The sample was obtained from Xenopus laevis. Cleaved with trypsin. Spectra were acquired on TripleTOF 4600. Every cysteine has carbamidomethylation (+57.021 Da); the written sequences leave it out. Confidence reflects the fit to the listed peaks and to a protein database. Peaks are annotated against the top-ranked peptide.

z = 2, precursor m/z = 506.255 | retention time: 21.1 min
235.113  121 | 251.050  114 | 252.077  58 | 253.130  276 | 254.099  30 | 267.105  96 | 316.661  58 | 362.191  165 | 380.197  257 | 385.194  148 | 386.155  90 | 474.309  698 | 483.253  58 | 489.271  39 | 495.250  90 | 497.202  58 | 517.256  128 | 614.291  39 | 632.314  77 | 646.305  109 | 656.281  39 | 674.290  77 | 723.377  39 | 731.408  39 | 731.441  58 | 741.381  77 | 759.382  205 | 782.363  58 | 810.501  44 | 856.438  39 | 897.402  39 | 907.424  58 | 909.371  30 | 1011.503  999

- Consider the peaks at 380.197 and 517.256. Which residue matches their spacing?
  The difference is 137.059, which corresponds to histidine (H), residue mass 137.059.

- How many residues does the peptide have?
  Number of residues: 8.

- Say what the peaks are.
  253.130 is y2, 495.250 is y4, 632.314 is y5, 316.661 is y5(2+), 385.194 is y6(2+), 380.197 is b3, 517.256 is b4, 646.305 is b5, 759.382 is b6, 856.438 is b7, 362.191 is b3-18, 741.381 is b6-18, 1011.503 is prec

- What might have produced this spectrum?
  LEHHELPH
Reliability: 99%

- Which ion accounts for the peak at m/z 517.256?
  Ion: b4. m/z: 517.256. Corresponds to the first 4 residues (LEHH), charge 1+.